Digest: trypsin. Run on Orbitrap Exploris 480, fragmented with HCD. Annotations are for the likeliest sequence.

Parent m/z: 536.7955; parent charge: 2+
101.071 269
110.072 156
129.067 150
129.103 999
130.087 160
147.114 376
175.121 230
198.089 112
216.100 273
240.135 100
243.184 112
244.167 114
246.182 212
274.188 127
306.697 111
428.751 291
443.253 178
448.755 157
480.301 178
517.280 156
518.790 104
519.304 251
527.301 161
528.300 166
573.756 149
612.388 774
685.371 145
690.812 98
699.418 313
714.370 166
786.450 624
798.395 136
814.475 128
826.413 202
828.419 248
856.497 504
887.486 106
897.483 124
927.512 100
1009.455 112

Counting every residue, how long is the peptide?
Residue count: 11.

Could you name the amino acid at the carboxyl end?
R = arginine.

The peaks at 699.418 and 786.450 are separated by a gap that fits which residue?
Observed difference: 87.032. Matching residue: serine (S). Residue mass: 87.032.

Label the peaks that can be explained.
  175.121 y1 +R
  274.188 y2 +V
  612.388 y6
  306.697 y6(2+)
  699.418 y7 +S
  786.450 y8 +S
  897.483 y9-17
  448.755 y9-18(2+)
  240.135 PAA internal
  101.071 imm Q

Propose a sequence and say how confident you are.
ASQSSPAAVVR (confidence 99%)

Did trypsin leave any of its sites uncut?
No site was missed.

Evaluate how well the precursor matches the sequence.
The m/z calculates to 536.7909, so the error is +8.5 ppm.

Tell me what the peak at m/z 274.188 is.
m/z 274.188 = y2; the last 2 residues (VR), charge 1+.